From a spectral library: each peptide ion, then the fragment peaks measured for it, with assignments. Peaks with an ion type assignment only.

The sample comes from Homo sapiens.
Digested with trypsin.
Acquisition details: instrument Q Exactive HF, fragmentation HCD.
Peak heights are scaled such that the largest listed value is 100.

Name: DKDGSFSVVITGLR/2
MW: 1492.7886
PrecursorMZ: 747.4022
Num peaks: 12
120.081 49 imm F
175.119 38 y1
226.119 40 b2-H2O
244.129 53 b2
359.157 39 b3
559.357 69 y5
658.420 41 y6
757.489 54 y7
844.526 91 y8
991.596 63 y9
1135.644 100 y11
1250.676 90 y12
Reliability: 99%

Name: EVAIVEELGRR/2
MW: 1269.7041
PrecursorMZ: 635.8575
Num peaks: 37
143.118 7 internal VA-CO
157.134 16 internal AI-CO
171.113 6 internal VA
175.119 93 y1
185.128 13 internal AI
201.124 100 a2
211.108 15 b2-H2O
229.119 64 b2
282.145 36 b3-H2O
284.197 8 internal VAI
300.156 94 b3
358.161 6 internal VEE
371.215 12 y3-NH3
385.245 11 a4
388.242 11 y3
395.229 16 b4-H2O
413.240 31 b4
429.744 9 y7++
484.300 9 y4-NH3
486.285 9 y8++
501.326 22 y4
521.805 21 y9++
571.338 17 y10++
612.359 6 y5-H2O
613.341 19 y5-NH3
626.854 58 precursor-H2O++
630.368 20 y5
741.401 7 y6-H2O
742.385 41 y6-NH3
759.412 28 y6
841.453 66 y7-NH3
858.479 42 y7
954.539 21 y8-NH3
971.565 13 y8
1025.577 28 y9-NH3
1042.602 19 y9
1096.602 24 b10
Reliability: 90%